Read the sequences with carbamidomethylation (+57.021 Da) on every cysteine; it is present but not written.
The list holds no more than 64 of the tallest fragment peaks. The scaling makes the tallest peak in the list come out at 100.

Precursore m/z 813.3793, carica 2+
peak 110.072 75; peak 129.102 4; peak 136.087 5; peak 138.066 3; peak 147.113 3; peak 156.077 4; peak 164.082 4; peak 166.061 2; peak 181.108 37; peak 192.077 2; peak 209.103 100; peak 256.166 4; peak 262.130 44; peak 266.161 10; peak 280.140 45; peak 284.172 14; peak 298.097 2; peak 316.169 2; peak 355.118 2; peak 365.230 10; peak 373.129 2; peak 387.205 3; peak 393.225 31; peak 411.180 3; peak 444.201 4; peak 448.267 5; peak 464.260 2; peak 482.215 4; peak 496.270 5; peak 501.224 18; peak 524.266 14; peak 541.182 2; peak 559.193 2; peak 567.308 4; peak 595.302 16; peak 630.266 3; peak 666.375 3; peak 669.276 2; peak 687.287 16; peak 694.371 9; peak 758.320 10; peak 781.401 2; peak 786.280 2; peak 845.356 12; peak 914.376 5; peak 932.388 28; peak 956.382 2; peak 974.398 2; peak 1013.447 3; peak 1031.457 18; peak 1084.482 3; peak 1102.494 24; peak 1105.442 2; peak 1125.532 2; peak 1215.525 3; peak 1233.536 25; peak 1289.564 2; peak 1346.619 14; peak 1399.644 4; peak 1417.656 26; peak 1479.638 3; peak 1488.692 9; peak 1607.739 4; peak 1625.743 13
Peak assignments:
b2 209.103
imm. H 110.072
b3 280.140
b3-18 262.130
a2 181.108
b4 393.225
y9 932.388
y14 1417.656
y12 1233.536
y11 1102.494
y4 501.224
y10 1031.457
b6 595.302
y6 687.287
b5 524.266
y2 284.172
y13 1346.619
prec 1625.743
y8 845.356
y2-18 266.161
a4 365.230
y7 758.320
y15 1488.692
b7 694.371
a5 496.270
y9-18 914.376
y3 444.201
a6 567.308
internal-AAL 256.166
y14-18 1399.644
y1-18 129.102
y5 630.266
y11-18 1084.482
internal-AALM 387.205
y12-18 1215.525
a7 666.375
y10-18 1013.447
y1 147.113
b15 1479.638
y6-18 669.276
internal-ALM 316.169
b8 781.401
internal-CH 298.097
internal-GCH 355.118
b12 1125.532
Ranked matches: {"HAALMAVSSAGEGCHK": "99%"}
Modified residues: only the fixed ones
Precursor error: -0.6 ppm
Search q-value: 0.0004
Neutral mass: 1624.744 Da
Order taken from the database: none

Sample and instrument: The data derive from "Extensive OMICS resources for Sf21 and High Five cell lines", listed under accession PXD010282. The study's record names Spodoptera frugiperda and Trichoplusia ni. Sample conditions: strain: Sf21; material: cells; extract: tryptic peptides, high pH reversed-phase prefractionated; method: MaxQuant Andromeda peak list, HCD FTMS. Protein cleavage by trypsin. These are deconvoluted peaks, so an ion of higher charge, the precursor included, can appear at its 1+ m/z.